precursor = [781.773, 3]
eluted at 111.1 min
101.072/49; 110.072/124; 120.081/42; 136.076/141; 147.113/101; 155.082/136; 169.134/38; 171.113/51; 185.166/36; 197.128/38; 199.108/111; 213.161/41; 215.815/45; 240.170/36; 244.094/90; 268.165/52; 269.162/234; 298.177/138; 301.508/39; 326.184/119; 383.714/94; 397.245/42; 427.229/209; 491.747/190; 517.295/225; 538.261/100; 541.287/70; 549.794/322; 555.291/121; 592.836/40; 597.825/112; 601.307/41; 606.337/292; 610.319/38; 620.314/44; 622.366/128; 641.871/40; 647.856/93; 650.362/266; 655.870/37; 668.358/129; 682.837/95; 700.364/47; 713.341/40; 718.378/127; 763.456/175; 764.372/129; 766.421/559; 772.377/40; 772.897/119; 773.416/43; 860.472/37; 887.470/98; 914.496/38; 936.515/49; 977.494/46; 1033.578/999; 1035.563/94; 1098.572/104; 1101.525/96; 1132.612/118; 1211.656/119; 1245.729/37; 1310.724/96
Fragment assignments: Imm-H at 110.07, y1 at 147.11, int. PG at 155.08, int. PV-CO at 169.13, a2 at 171.11, int. VL-CO at 185.17, int. PV at 197.13, b2 at 199.11, int. VL at 213.16, int. PGI at 268.17, b3 at 298.18, y7-H2O++ at 326.18, y8++ at 383.71, b4 at 397.25, b9-NH3++ at 491.75, y11++ at 517.30, b10-NH3++ at 541.29, b10++ at 549.79, b11-NH3++ at 597.83, b11++ at 606.34, b12++ at 655.87, b7 at 713.34, y8 at 766.42, y10 at 936.52, y11 at 1033.58, b10 at 1098.57, b11 at 1211.66, y13 at 1245.73, b12 at 1310.72
Assignment: TPVVNSDTK[Carbamidomethyl]VLVPGIPGHSAAVK [35%]; else none of these [65%]

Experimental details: Proteins were cut into peptides with trypsin. Fragmentation was carried out by HCD, with Q Exactive as the instrument.